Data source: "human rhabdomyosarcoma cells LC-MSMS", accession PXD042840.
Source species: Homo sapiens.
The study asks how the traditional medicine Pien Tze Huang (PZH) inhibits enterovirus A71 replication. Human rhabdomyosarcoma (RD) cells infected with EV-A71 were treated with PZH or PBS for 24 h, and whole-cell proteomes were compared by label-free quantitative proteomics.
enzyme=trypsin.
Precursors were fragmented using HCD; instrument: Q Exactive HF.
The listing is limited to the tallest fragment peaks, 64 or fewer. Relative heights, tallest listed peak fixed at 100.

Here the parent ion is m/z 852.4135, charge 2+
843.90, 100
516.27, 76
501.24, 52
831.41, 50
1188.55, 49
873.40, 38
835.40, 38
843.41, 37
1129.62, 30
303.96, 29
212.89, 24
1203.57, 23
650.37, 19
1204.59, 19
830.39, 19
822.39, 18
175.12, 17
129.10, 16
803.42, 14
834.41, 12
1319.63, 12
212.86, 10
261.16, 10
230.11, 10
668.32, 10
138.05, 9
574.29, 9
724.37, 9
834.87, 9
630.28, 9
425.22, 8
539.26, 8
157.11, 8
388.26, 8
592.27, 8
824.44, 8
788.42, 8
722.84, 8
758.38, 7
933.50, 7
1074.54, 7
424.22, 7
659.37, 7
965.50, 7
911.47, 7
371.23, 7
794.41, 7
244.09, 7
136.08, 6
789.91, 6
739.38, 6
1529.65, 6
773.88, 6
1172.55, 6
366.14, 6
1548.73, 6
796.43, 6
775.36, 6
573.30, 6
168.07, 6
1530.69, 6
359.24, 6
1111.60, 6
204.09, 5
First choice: RQTDEKDTVDFHGR
Match probability: 99%
Modified residues: none | Formula: C70H110N24O26 | Theoretical neutral mass: 1702.8023 Da | Bond coverage: 7 of 13 | Organism: Homo sapiens | Order not shown by the fragments: R1-D4, T8-D10, H12-G13
Ion assignments:
175.12  y1
516.27  y4
831.41  y7
1074.54  y9
1203.57  y10
501.24  b4
630.28  b5
758.38  b6
873.40  b7
1188.55  b10
668.32  b11++
157.11  y1-H2O
1530.69  y13-NH3
843.41  parent-H2O++
843.90  parent-NH3++
230.11  int QT